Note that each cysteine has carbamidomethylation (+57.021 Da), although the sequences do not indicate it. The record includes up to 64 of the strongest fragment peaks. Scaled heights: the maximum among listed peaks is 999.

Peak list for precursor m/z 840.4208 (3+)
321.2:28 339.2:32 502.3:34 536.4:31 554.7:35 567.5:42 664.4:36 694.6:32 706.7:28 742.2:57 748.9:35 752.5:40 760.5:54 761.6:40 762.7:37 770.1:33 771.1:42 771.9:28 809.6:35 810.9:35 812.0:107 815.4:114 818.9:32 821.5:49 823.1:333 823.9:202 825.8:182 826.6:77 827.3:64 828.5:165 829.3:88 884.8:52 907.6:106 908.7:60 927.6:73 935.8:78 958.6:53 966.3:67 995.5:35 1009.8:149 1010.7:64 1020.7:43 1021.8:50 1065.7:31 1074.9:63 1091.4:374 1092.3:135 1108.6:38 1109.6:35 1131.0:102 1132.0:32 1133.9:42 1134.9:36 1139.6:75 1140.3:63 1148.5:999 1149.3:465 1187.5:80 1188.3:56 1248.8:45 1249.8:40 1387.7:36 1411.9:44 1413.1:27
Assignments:
y4+	536.4
y5+ +K	664.4
y7+ +NE	907.6
y8+ +I	1020.7
y9+ +L	1133.9
y10+ +D	1248.8
y11+ +Y	1411.9
y11++	706.7
y14++ +DQL	884.8
y15++ +Y	966.3
y16++ +S	1009.8
y17++ +Y	1091.4
y18++ +N	1148.5
b3+ +SHN	339.2
b4+ +Y	502.3
b8+	995.5
b9+ +L	1108.6
b18++	1131.0
b19++ +I	1187.5
b3-H2O+	321.2
y7+ iso1	908.7
y9+ iso1	1134.9
y10+ iso1	1249.8
Match: SHNYSYDQLYDLINEKYLIK
Match confidence: 0.99
Mods: none
Molecular formula: C116H171N27O36
Monoisotopic mass: 2518.2380 Da
Precursor mass error: +1.0 ppm
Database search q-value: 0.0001
Neutral mass: 2518.241 Da
Residues whose order the peaks leave open: S1-H2, D7-Q8, N14-E15, Y17-L18

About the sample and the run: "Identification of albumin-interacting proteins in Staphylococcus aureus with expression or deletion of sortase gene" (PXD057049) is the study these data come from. The analysed material came from Staphylococcus aureus. Conditions of this sample: genotype: wild type; treatment: albumin bait; extract: albumin pull-down. Protease: trypsin. Spectra were recorded on LTQ Orbitrap Elite using CID fragmentation. Expect fragment mass errors of up to 0.5 m/z.